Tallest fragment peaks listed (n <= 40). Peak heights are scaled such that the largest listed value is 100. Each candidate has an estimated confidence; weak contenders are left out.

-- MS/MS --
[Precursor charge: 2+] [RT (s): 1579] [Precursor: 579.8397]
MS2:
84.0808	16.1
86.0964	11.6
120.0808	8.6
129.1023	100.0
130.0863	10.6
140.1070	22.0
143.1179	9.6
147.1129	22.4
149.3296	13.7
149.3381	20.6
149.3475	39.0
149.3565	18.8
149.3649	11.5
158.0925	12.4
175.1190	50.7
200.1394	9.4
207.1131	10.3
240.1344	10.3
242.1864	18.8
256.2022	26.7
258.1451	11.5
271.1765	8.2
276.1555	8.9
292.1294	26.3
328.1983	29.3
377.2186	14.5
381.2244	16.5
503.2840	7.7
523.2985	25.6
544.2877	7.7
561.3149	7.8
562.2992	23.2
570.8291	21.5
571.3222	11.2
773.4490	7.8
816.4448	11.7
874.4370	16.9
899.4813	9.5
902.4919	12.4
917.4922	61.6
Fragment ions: y_1 +K = 147.1129 | y_2 +E = 276.1555 | y_4 +NL = 503.2840 | y_6 +K[Propionyl]E = 816.4448 | y_7 +T = 917.4922 | y_8++ +K = 523.2985 | b_2 +LK = 242.1864 | y_1-H2O = 129.1023 | y_1-NH3 = 130.0863 | y_2-H2O = 258.1451 | y_7-H2O = 899.4813 | prec-H2O++ = 570.8291 | prec-NH3++ = 571.3222 | imm(K-NH3) = 84.0808 | imm(L/I) = 86.0964
Likeliest peptide: LKTK[Propionyl]ENLEK
Est. probability: 85%
Not ruled out: something unlisted, 15%
Theoretical neutral mass: 1157.6656 Da
Error: -0.6 ppm
Intensity explained: 45%
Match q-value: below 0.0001
Order not shown by the fragments: K4-E5, N6-L7

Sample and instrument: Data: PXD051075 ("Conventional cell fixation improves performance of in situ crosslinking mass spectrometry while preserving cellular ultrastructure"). Species listed for the study: Escherichia coli and Homo sapiens. The sample: strain: A549; material: cells; treatment: no fixation; dose: 1 mM labeling reagent; time: 30 min labeling; medium: Ham's F-12K with 10% FBS. Peptides were produced with trypsin as the protease. Which instrument and fragmentation? Orbitrap Eclipse and HCD.